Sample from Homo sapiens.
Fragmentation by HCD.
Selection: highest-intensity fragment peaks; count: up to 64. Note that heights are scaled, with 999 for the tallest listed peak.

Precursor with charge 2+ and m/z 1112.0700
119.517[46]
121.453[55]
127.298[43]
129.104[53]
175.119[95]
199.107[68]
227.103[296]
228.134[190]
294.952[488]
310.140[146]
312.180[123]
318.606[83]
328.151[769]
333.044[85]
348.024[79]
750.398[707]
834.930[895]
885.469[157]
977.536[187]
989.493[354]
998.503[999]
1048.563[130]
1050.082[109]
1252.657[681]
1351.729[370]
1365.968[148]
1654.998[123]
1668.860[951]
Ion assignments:
* 175.119 = y1 +R
* 312.180 = y2 +H
* 750.398 = y6
* 977.536 = y8 +NL
* 1048.563 = y9 +A
* 1252.657 = y11 +GF
* 1351.729 = y12 +V
* 1668.860 = y15 +PGY
* 834.930 = y15++
* 885.469 = y16++ +T
* 998.503 = y18++ +PE
* 228.134 = b2 +IN
* 989.493 = y18-H2O++
* 199.107 = int TP
* 227.103 = int PE
* 310.140 = int PET-H2O
* 328.151 = int PET
What it could be:
- INPETPGYVGFANLPNQVHR [0.99]
Error: +1.0 ppm
Bonds covered: 10 of 19
Protein: Septin-2 (SEPTIN2, Q15019)
Measured neutral mass: 2222.125 Da
Order not shown by the fragments: I1-N2, P3-E4, P6-Y8, G10-F11, N13-L14, P15-V18